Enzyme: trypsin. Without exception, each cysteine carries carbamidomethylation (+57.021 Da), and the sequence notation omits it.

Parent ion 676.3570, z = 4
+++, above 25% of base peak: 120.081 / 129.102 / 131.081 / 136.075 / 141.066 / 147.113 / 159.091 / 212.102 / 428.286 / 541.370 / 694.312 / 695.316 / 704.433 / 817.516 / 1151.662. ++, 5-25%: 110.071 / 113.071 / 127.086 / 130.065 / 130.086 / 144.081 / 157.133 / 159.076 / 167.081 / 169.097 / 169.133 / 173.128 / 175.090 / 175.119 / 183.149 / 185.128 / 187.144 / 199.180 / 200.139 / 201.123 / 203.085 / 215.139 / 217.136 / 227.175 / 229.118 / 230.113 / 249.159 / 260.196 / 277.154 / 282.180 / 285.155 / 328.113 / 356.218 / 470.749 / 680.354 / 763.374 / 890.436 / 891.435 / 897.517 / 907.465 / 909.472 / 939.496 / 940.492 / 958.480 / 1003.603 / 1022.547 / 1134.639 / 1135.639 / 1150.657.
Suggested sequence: TKMLTFSHGLKPDDQWLYLPALK - 90%
Elemental formula: C127H196N30O33S | Calculated monoisotopic mass: 2701.4302 Da | Precursor mass error: -11.6 ppm | Explained intensity: 43% | Bond coverage: 7 of 22 | Neutral mass: 2701.399 Da
Ions assigned: 147.113 is y1, 260.196 is y2, 428.286 is y4, 541.370 is y5, 704.433 is y6, 817.516 is y7, 1003.603 is y8, 129.102 is y1-H2O, 130.086 is y1-NH3, 282.180 is internal LPA, 328.113 is internal PDD, 110.071 is imm. H, 120.081 is imm. F, 136.075 is imm. Y, 159.091 is imm. W